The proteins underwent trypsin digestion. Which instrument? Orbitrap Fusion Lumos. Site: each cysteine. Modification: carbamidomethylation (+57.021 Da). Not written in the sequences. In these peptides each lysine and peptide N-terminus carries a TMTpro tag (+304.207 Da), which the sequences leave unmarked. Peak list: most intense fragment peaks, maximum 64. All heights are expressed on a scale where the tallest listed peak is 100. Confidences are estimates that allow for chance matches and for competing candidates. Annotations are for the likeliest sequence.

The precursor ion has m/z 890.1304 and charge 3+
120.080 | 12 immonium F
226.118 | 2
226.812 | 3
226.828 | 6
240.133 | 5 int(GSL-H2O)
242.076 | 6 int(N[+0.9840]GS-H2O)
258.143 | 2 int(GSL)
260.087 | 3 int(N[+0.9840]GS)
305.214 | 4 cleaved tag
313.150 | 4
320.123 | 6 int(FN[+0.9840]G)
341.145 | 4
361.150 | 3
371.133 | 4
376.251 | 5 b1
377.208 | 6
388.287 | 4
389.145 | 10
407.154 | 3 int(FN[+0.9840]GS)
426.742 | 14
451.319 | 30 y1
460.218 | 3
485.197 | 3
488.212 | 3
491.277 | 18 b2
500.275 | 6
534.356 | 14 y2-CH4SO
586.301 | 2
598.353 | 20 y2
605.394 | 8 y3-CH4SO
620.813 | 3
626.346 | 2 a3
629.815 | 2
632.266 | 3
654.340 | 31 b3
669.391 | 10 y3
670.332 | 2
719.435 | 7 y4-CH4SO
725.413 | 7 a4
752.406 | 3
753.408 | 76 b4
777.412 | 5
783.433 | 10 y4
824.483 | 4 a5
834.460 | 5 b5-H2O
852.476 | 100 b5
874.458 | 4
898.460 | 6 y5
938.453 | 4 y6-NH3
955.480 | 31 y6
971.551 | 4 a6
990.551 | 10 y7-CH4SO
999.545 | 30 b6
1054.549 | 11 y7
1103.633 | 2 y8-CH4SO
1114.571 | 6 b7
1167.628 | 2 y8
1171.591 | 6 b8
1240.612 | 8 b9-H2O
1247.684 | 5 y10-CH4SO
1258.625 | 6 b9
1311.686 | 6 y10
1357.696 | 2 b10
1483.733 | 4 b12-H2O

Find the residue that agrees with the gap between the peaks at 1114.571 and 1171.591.
With a residue mass of 57.021, glycine (G) matches the gap of 57.020.

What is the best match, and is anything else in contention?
{"ADYVVFN[+0.9840]GSVGSLVGDNAM[+15.9949]K": "99%"}

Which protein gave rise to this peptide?
Copper-containing nitrite reductase (Bd2608, Q6MK08), residues 213 to 232.

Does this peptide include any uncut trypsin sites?
There are none.

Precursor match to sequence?
From the calculated m/z, 890.1310, an error of -0.7 ppm follows.

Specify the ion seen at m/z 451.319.
m/z 451.319 = y1; the last residue (K), charge 1+.